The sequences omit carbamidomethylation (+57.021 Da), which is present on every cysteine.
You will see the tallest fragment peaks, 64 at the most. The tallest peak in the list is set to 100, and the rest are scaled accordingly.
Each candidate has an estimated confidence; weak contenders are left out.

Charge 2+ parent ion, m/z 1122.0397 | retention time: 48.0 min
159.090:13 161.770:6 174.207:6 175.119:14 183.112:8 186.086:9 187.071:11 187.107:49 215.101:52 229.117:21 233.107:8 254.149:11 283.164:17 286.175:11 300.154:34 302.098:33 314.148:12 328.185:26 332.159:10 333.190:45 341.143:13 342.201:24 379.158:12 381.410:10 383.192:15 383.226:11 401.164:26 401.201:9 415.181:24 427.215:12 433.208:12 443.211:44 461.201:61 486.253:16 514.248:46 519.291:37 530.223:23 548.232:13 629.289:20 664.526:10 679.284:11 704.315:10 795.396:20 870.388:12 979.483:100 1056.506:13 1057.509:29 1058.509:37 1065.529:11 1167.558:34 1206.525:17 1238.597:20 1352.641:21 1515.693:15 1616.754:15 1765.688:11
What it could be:
1) DVLDALTYNASTPSFESVWK | 0.99
Elemental formula: C102H151N23O34
Monoisotopic mass: 2242.0794 Da
Precursor mass error: -6.5 ppm
Matched intensity: 67%
Backbone bonds with an ion: 13 of 19
Measured neutral mass: 2242.065 Da
Order taken from the database: D1-V2, S11-T12, P13-S14, F15-E16, S17-V18, W19-K20
Fragment matches:
159.090 13 W immonium
161.770 6 unknown
174.207 6 unknown
175.119 14 unknown
183.112 8 unknown
186.086 9 int. NA
187.071 11 int. DA
187.107 49 a2
215.101 52 b2
229.117 21 int. LD
233.107 8 unknown
254.149 11 unknown
283.164 17 unknown
286.175 11 int. ALT
300.154 34 int. LDA
302.098 33 unknown
314.148 12 int. PSF-H2O
328.185 26 b3
332.159 10 int. PSF
333.190 45 y2
341.143 13 unknown
342.201 24 unknown
379.158 12 int. TYN
381.410 10 unknown
383.192 15 unknown
383.226 11 unknown
401.164 26 unknown
401.201 9 int. DALT
415.181 24 unknown
427.215 12 unknown
433.208 12 int. TPSF
443.211 44 b4
461.201 61 int. PSFE
486.253 16 a5
514.248 46 b5
519.291 37 y4
530.223 23 unknown
548.232 13 int. PSFES
629.289 20 unknown
664.526 10 unknown
679.284 11 unknown
704.315 10 unknown
795.396 20 y6
870.388 12 unknown
979.483 100 y8
1056.506 13 unknown
1057.509 29 unknown
1058.509 37 b10-H2O
1065.529 11 unknown
1167.558 34 y10
1206.525 17 unknown
1238.597 20 y11
1352.641 21 y12
1515.693 15 y13
1616.754 15 y14
1765.688 11 unknown

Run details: Organism(s): Flavobacterium johnsoniae UW101. Recorded for this sample: strain: UW101; material: soluble fraction; extract: SDS-PAGE gel bands, trypsin digest. Proteolysis was carried out with trypsin. Which instrument? Orbitrap Fusion Lumos.